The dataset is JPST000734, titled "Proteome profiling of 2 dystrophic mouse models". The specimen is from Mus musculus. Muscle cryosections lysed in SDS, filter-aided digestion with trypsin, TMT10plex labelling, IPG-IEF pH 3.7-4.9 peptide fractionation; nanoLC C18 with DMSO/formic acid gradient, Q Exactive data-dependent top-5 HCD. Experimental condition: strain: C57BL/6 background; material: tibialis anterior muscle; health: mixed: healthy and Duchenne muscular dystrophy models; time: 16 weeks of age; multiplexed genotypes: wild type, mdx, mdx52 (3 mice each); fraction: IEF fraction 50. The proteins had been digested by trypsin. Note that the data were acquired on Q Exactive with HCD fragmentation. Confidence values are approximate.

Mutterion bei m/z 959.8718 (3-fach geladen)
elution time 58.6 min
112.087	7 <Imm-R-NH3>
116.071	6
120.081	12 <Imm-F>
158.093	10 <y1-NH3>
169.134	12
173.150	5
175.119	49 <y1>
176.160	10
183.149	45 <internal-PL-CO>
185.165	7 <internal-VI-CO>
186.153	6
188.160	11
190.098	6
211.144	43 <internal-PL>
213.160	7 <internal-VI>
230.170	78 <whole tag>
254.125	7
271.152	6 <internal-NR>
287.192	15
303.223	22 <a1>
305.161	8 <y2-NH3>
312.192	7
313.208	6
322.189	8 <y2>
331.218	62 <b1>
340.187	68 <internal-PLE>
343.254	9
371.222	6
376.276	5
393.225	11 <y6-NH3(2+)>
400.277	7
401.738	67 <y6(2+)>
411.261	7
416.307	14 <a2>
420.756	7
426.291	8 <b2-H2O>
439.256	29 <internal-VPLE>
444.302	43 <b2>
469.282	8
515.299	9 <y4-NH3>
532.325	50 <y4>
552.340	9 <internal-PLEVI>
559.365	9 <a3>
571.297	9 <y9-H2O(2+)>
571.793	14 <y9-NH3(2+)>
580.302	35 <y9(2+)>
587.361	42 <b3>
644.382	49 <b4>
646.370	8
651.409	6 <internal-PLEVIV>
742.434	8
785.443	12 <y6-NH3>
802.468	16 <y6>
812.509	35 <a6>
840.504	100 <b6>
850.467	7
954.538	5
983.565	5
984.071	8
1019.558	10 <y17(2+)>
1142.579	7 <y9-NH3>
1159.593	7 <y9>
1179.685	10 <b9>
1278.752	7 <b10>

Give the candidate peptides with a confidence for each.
{"[TMT6plex]-TLE[Methyl]GPVPLEVIVIDQNDNRPIFR": "90%"}

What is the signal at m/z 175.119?
The ion at m/z 175.119 is y1, corresponding to the last residue (R), charge 1+.

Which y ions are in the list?
y1, y2, y4, y6, y9 and y17.

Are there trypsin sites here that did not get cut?
No missed sites.